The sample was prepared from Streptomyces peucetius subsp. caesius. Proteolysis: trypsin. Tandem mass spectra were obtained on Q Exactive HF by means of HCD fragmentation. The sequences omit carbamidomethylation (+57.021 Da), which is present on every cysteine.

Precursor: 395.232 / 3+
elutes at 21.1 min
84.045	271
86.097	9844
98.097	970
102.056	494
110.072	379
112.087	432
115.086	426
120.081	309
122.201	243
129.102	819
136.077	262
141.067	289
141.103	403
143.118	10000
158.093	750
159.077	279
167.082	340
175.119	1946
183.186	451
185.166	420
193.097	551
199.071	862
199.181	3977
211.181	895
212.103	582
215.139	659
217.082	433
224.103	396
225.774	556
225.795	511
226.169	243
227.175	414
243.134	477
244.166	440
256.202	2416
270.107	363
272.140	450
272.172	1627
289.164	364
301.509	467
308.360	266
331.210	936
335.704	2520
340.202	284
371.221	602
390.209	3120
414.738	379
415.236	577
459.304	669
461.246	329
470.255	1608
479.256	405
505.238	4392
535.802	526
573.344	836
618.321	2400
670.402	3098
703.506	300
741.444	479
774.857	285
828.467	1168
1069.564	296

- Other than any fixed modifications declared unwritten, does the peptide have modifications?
  The answer is no.

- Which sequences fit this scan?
  #1 LIESAPNKGVR (almost certain)

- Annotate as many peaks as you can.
  L/I immonium at 86.097 | a2 at 199.181 | y6 at 670.402 | y6++ at 335.704 | y1 at 175.119 | y9-H2O++ at 470.255 | y8 at 828.467 | y3 at 331.210 | int(ES-H2O) at 199.071 | y5 at 573.344 | y1-NH3 at 158.093 | y4 at 459.304 | int(IE-CO) at 215.139 | y7++ at 371.221 | int(PN) at 212.103 | y10++ at 535.802 | E immonium at 102.056 | y7 at 741.444 | int(IE) at 243.134 | int(ES) at 217.082 | R-NH3 immonium at 112.087 | b2 at 227.175 | y9++ at 479.256 | y8++ at 414.738 | int(SA-H2O) at 141.067 | int(SA) at 159.077 | E-H2O immonium at 84.045

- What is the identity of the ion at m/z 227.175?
  Peak at m/z 227.175, assigned b2: the first 2 residues (LI), charge 1+.

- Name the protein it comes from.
  GntR family transcriptional regulator (OGH68_09595, A0ABY6I414), residues 60 to 70.

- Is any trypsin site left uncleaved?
  Missed cleavages: 1; C-terminal to K8.